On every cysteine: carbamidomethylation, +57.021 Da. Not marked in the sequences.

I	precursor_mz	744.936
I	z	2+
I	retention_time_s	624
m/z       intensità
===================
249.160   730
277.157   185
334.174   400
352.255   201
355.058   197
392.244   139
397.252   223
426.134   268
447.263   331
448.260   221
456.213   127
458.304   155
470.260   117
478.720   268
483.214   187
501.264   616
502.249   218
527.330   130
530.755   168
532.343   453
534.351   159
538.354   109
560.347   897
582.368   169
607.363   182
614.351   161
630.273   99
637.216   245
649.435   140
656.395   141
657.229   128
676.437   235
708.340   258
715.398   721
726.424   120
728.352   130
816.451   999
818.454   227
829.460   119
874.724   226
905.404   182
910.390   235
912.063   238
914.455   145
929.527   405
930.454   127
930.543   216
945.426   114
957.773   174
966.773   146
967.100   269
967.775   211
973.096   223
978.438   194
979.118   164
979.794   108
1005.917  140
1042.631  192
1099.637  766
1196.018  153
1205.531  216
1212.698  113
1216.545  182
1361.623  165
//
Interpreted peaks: y5+ 501.26 | y6+ 614.35 | y7+ 715.40 | y8+ 816.45 | y9+ 929.53 | y10+ 1042.63 | y11+ 1099.64 | y12+ 1212.70 | b2+ 277.16 | b4+ 447.26 | b5+ 560.35 | a2+ 249.16
Assignment: YLLGIITTLPAGEK (prob. 0.99)
Elemental formula: C70H117N15O20
Calculated mass: 1487.8599 Da
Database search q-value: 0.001
Order not fixed by the main ion series: Y1-L2, P10-K14

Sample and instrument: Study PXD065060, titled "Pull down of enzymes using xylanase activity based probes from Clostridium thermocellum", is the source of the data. Biological source: Acetivibrio thermocellus DSM 2360. Sample conditions: strain: DSM 2360; material: secretome; medium: MTC medium with cellobiose. Protease: trypsin. The experiment used timsTOF HT as its mass spectrometer.